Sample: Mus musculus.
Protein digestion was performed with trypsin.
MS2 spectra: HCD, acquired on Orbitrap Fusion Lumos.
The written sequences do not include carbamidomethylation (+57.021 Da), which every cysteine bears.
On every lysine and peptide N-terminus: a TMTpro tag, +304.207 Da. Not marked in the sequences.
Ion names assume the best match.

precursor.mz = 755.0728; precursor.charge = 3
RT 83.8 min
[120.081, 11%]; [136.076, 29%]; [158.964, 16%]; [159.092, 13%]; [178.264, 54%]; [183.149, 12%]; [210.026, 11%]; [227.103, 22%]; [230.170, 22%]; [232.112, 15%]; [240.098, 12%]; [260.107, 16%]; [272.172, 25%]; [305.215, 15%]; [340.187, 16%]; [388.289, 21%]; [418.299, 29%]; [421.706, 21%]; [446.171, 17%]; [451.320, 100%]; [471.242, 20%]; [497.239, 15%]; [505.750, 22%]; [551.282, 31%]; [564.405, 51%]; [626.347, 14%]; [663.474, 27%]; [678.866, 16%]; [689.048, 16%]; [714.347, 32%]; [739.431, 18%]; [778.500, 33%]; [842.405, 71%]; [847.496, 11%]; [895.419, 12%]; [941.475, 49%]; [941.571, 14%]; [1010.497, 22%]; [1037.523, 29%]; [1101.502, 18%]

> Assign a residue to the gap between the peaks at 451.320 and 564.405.
Taking the difference yields 113.085, in agreement with leucine or isoleucine (L/I), residue mass 113.084.

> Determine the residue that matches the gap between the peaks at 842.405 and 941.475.
The match is valine (V): gap 99.070, residue mass 99.068.

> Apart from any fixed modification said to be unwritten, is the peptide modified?
No, nothing to report.

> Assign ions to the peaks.
  451.320 y1 +K
  564.405 y2 +L
  663.474 y3 +V
  778.500 y4 +D
  551.282 b2 +MD
  714.347 b3 +Y
  842.405 b4 +Q
  941.475 b5 +V
  1101.502 b6 +C
  232.112 internal VC-CO
  260.107 internal VC
  446.171 internal CVAD
  136.076 imm Y
  305.215 cleaved tag

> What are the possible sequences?
MDYQVCVADVDVLK (prob. 99%)